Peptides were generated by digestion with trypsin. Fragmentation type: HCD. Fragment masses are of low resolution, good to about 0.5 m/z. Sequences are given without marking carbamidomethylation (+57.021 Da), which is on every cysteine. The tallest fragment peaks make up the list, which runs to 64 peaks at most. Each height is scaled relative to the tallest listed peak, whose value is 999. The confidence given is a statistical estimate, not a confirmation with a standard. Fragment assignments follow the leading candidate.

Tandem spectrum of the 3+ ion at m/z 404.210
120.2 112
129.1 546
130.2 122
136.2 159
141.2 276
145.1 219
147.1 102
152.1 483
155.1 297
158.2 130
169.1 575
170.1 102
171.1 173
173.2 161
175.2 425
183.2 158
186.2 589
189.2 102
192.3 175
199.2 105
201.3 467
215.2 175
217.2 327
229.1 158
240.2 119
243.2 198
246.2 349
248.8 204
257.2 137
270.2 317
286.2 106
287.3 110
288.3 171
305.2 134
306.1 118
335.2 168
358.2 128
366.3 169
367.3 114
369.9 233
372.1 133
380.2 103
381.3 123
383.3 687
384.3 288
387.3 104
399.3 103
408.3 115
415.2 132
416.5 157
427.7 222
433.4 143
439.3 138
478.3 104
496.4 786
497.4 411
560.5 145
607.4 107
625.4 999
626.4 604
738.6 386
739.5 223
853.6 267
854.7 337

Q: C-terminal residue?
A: Residue: arginine (R).

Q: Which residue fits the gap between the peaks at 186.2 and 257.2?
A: A gap of 71.0 fits alanine (A), residue mass 71.0.

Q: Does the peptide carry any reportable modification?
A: No modification to report.

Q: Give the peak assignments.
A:
m/z 175.2: y1 +R
m/z 246.2: y2 +A
m/z 383.3: y3 +H
m/z 192.3: y3++
m/z 496.4: y4 +I
m/z 248.8: y4++
m/z 625.4: y5 +E
m/z 738.6: y6 +I
m/z 369.9: y6++
m/z 853.6: y7 +D
m/z 186.2: b2 +GQ
m/z 257.2: b3 +A
m/z 366.3: y3-NH3
m/z 169.1: b2-NH3
m/z 240.2: b3-NH3
m/z 158.2: a2 or y1-NH3
m/z 358.2: b4 or b7++
m/z 739.5: y6 isotope

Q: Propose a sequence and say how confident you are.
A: GQATDIEIHAR
Reliability: 99%

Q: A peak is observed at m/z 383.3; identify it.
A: The ion y3 accounts for m/z 383.3: the last 3 residues (HAR), charge 1+.